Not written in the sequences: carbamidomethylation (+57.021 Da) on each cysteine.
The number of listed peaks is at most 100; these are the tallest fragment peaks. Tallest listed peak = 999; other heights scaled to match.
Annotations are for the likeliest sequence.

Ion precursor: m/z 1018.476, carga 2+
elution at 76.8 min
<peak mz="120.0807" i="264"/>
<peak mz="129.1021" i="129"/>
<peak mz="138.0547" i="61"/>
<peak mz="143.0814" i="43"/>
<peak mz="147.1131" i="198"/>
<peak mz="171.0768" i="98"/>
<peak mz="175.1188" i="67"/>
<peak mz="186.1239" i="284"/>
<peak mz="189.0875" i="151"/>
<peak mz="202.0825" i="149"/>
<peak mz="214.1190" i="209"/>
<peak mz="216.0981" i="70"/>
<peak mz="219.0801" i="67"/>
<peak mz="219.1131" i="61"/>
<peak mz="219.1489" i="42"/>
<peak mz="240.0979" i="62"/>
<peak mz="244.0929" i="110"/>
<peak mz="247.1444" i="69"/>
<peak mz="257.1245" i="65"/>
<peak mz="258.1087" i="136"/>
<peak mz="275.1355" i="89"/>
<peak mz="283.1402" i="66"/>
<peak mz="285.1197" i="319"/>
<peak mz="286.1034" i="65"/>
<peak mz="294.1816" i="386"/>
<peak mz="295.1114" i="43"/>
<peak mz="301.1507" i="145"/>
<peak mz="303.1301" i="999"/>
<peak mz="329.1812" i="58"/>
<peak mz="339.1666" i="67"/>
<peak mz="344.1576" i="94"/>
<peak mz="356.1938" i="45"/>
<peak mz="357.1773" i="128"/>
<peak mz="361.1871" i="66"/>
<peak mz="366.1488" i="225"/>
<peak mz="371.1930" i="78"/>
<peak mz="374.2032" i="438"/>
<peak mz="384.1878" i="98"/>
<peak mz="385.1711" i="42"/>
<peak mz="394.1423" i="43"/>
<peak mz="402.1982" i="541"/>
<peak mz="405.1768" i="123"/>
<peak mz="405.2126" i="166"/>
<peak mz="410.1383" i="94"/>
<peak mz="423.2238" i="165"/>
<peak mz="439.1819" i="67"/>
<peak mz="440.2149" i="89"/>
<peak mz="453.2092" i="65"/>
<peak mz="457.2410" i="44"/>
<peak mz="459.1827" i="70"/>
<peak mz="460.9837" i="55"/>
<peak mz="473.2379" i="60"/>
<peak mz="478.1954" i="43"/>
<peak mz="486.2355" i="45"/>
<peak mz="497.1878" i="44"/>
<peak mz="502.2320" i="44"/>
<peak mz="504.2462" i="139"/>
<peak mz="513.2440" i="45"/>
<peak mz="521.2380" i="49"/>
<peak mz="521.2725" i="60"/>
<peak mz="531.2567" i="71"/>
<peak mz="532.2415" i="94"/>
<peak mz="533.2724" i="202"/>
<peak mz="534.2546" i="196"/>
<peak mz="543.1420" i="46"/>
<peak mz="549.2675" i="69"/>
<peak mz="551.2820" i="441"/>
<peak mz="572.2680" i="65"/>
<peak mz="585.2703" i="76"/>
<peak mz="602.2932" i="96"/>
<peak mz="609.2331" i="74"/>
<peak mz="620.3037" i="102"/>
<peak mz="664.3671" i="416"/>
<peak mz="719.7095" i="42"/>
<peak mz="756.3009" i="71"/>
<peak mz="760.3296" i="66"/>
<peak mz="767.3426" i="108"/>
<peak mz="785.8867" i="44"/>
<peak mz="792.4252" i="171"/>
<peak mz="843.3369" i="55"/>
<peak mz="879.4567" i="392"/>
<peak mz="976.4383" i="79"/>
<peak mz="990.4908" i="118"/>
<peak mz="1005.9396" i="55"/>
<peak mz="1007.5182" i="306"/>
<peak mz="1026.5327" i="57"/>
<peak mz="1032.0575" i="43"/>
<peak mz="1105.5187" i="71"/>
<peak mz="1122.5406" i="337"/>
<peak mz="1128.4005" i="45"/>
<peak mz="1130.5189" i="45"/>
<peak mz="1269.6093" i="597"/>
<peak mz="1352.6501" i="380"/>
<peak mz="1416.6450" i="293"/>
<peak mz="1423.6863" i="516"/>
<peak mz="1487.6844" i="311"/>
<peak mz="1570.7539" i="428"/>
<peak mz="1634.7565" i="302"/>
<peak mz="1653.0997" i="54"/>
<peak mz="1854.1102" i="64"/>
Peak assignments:
immonium F	120.08
y(1)-H2O+	129.10
y(1)+	147.11
b(2)-H2O+	171.08
int. NV-CO	186.12
b(2)+	189.09
int. SN	202.08
int. NV	214.12
int. QS	216.10
int. AM(+15.99)	219.08
int. FA	219.11
int. VF-CO	219.15
int. QE-H2O	240.10
int. DQ	244.09
int. VF	247.14
int. QE	258.11
a(3)+	275.14
int. SNV-H2O	283.14
b(3)-H2O+	285.12
b(3)-NH3+	286.10
y(2)+	294.18
int. M(+15.99)F	295.11
int. SNV	301.15
b(3)+	303.13
int. SQI	329.18
int. QSQ	344.16
int. NVF	361.19
int. FAM(+15.99)	366.15
int. IQE	371.19
a(4)+	374.20
b(4)-H2O+	384.19
b(4)-NH3+	385.17
b(4)+	402.20
int. QEF	405.18
y(3)-H2O+	405.21
int. M(+15.99)FD	410.14
y(3)+	423.22
int. QSQI	457.24
int. DQSQ	459.18
int. FDQS	478.20
a(5)+	521.27
b(5)-H2O+	531.26
b(5)-NH3+	532.24
y(4)-H2O+	533.27
y(4)-NH3+	534.25
b(5)+	549.27
y(4)+	551.28
b(6)-H2O+	602.29
b(6)+	620.30
y(5)+	664.37
b(7)+	767.34
y(6)+	792.43
y(7)+	879.46
y(8)-NH3+	990.49
y(8)+	1007.52
y(9)-NH3+	1105.52
y(9)+	1122.54
y(10)+	1269.61
y(11)-CH4SO+	1352.65
y(11)+	1416.65
y(12)-CH4SO+	1423.69
y(12)+	1487.68
y(13)-CH4SO+	1570.75
y(13)+	1634.76
First choice: TSNVFAM(+15.99)FDQSQIQEFK [0.99]
Mods: oxidation on M7
Chemical formula: C90H134N22O30S
Monoisotopic mass: 2034.9357 Da
Cleavages seen: 15 of 16
Residues the ladder does not order: T1-S2

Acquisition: The sample originates from Homo sapiens. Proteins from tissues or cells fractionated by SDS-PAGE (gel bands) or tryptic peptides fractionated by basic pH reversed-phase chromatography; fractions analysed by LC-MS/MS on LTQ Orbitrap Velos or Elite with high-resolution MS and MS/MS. Experimental condition: clinical group: histologically normal; time: adult; material: prostate; extract: SDS-PAGE gel protein fractionation; method: gel fractionation, LTQ Orbitrap Elite; fraction: 20. Acquired with HCD fragmentation.